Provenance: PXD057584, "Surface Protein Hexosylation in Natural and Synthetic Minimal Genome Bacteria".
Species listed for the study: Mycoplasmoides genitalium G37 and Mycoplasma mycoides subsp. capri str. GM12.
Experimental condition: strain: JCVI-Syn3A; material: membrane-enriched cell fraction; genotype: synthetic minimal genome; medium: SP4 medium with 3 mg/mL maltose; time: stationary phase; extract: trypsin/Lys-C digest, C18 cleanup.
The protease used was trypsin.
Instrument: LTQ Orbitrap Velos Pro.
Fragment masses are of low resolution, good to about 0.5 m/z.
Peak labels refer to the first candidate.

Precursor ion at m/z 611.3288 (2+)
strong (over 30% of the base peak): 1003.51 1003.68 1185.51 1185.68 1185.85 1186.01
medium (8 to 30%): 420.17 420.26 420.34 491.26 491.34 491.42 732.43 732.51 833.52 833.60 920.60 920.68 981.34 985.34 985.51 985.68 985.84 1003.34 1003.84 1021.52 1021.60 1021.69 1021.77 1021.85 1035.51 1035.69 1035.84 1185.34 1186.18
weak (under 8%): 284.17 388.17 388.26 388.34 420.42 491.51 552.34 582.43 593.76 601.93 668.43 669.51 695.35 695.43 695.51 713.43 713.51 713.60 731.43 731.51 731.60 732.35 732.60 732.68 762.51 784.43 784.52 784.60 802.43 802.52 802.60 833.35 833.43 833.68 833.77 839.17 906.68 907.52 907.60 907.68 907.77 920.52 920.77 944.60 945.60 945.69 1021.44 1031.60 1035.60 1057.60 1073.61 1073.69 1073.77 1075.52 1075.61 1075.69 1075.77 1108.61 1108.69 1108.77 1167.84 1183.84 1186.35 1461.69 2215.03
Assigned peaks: 284.17: b3-18, 420.26: y3, 491.34: y4, 713.51: b7-18, 731.51: b7, 732.51: y6, 784.52: b8-18, 802.52: b8, 833.60: y7, 920.60: y8, 944.60: b9-18, 1021.69: y9, 1057.60: b10-18, 1075.61: b10, 1108.69: y10
Top candidate: ISTSTQIAC(+57.02)LK
Estimated probability: 90%
Chemical formula: C51H92N14O18S | Monoisotopic mass: 1220.6435 Da | Precursor error: -0.3 ppm | Intensity explained: 12% | Bonds covered: 8 of 10 | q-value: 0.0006 | Source protein: Peptide deformylase (def, A0AAE2JTC8) | Position in protein: 111-121 | Neutral mass: 1220.643 Da